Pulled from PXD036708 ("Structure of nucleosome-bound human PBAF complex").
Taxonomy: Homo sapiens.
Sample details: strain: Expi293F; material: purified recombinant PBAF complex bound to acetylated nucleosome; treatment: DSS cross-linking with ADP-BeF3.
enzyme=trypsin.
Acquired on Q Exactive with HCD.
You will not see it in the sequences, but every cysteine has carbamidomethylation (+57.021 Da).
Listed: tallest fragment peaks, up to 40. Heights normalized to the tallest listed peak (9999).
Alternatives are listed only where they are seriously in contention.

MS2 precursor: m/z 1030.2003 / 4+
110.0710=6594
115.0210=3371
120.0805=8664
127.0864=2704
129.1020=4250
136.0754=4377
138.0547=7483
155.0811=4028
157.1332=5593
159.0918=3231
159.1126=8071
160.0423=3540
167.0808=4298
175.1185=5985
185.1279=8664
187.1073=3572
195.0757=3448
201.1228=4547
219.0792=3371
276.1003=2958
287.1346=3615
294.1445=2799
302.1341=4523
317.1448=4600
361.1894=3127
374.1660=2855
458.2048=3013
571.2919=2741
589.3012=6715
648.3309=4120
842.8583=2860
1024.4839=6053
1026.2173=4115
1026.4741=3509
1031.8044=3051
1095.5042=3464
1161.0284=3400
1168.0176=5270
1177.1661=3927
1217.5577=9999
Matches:
1) AM[Oxidation]GISIPS[Phospho]PVMENNFVDLTEDTEEPKKTDVAECGPGGS | 45%
Precursor neutral mass: 4116.772 Da
Annotation: imm F (120.0805) | b2-CH4SO (155.0811) | b2 (219.0792) | b3 (276.1003) | y4 (317.1448) | y5 (374.1660) | b5-H2O (458.2048) | b6-H2O (571.2919) | b6 (589.3012) | y22++ (1168.0176) | y32+++ (1177.1661) | y23++ (1217.5577)